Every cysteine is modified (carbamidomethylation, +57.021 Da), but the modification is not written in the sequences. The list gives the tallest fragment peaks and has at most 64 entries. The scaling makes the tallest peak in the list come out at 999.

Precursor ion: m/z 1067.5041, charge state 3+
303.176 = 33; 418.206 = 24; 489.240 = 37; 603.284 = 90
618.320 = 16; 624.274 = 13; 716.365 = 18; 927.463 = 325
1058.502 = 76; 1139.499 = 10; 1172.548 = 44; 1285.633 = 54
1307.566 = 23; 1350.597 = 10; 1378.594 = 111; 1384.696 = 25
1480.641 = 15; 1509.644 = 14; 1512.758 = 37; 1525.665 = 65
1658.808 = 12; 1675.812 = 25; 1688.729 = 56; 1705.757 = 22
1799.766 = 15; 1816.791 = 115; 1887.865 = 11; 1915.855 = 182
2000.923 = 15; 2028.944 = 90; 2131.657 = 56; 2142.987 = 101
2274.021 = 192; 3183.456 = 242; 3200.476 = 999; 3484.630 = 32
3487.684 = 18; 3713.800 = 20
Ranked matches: {"(ac)-MLGSSVKSVQPEVELSSGGGDEGADEPRGAGR": "less likely, 30%"}
Ion assignments: 303.176: y3; 1172.548: b24(2+); 1285.633: b12; 1384.696: b13; 1799.766: y19-17; 1816.791: y19; 1915.855: y20; 3200.476: parent

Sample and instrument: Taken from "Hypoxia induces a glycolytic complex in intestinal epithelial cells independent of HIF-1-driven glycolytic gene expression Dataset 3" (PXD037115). The sample material stems from Homo sapiens. The enzyme used for digestion was trypsin. Spectra were acquired on Q Exactive. Charge deconvolution was applied to those fragments whose charge was readable.